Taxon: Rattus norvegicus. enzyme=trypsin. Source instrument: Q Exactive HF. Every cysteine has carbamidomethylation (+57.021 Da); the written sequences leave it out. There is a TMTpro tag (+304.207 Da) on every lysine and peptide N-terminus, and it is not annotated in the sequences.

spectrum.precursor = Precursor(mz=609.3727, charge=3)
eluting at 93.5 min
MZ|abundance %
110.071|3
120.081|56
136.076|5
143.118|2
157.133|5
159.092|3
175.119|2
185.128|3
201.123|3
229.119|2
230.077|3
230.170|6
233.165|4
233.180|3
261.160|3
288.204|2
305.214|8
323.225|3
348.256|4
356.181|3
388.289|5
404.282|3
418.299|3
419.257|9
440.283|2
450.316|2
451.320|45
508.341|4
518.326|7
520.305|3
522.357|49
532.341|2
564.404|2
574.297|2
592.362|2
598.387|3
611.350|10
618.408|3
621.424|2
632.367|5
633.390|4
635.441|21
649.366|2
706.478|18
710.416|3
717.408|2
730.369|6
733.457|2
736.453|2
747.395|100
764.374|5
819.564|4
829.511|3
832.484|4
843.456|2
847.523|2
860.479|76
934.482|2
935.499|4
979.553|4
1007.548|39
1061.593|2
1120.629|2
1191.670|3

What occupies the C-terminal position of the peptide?
Lysine, written K.

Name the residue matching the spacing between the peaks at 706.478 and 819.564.
Subtraction gives 113.086, which matches the residue mass of leucine or isoleucine (L/I) (113.084).

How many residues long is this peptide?
It contains 11 residues.

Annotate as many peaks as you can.
y1+ (451.320), y2+ (522.357), y3+ (635.441), y4+ (706.478), y5+ (819.564), b1+ (419.257), b2+ (518.326), b3+ (632.367), b4+ (747.395), b5+ (860.479), b6+ (1007.548), b7+ (1120.629), b8+ (1191.670), y3-NH3+ (618.408), b4-NH3+ (730.369), b5-NH3+ (843.456), a5+ (832.484), a6+ (979.553), internal LA-CO (157.133), internal LA (185.128), internal DL-CO (201.123), internal DL (229.119), internal ND (230.077), internal LF-CO (233.165), internal LF (261.160), F immonium (120.081), intact tag (305.214)

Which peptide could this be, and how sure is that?
1. NVNDLFLAIAK | 99%

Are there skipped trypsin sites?
None present.

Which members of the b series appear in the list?
b1, b2, b3, b4, b5, b6, b7 and b8.